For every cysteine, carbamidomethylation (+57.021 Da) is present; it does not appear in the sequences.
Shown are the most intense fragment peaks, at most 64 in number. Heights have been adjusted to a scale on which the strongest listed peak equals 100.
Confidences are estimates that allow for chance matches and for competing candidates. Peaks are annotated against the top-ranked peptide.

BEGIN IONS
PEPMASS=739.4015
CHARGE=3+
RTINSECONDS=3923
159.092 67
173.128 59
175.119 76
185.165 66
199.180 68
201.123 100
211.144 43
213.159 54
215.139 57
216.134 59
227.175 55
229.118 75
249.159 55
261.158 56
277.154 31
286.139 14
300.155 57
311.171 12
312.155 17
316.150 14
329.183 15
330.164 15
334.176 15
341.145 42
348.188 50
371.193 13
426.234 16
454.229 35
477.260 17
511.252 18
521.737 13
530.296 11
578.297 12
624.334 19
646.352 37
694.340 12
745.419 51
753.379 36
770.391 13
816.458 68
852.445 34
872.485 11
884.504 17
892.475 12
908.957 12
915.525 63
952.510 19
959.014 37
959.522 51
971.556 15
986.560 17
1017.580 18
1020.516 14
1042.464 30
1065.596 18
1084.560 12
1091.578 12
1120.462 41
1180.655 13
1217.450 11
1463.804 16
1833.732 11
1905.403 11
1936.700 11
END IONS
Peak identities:
261.16: y2
300.16: b3
348.19: y3
511.25: y4
624.33: y5
753.38: b7
852.45: y7
959.01: y16(2+)
959.52: y16(2+)+i
1463.80: b13
Suggested sequence: ADIPENIKEQLIVELYSKN
Probability correct: 90%
PTMs: none | Formula: C99H162N24O33 | Theoretical neutral mass: 2215.1736 Da | Precursor mass error: +4.1 ppm | Matched intensity: 18% | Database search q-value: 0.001 | Residues the ladder does not order: A1-I3, P4-I7, K8-I12, K18-N19

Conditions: The proteins were cleaved with trypsin. Run on Q Exactive HF.